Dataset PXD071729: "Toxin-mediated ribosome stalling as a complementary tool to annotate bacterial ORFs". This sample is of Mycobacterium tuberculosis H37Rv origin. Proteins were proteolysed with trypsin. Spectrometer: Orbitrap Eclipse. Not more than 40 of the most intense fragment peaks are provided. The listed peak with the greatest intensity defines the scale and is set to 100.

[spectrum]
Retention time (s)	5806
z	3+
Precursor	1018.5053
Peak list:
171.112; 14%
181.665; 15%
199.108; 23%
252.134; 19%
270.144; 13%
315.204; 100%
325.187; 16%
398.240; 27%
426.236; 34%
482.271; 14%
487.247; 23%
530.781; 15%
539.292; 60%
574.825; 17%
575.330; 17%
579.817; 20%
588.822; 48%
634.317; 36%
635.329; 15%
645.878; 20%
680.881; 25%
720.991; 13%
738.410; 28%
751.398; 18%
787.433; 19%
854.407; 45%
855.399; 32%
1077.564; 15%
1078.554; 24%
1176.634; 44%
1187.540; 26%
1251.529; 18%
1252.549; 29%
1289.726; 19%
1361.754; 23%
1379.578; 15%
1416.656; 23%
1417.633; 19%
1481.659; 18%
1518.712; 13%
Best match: TPAGVIVSHTNVIANVTQSM[Oxidation]YGYFGDPAK
Conf.: confident, 99%
Mods: oxidation on M20 | Chemical formula: C136H209N35O43S | Precursor mass error: -0.8 ppm | Bond coverage: 15 of 28 | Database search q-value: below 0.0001 | Measured neutral mass: 3052.494 Da
Labelled peaks:
171.11	a2
199.11	b2
252.13	b3-H2O
270.14	b3
315.20	y3
325.19	internal PAGV
398.24	a5
426.24	b5
482.27	b10²⁺
487.25	y5
530.78	b11-NH3²⁺
539.29	b11²⁺
579.82	b12-H2O²⁺
588.82	b12²⁺
634.32	y6
680.88	b14²⁺
787.43	b16²⁺
854.41	y8
1077.56	b11
1176.63	b12
1187.54	y11-CH4SO
1251.53	y11
1289.73	b13
1379.58	y12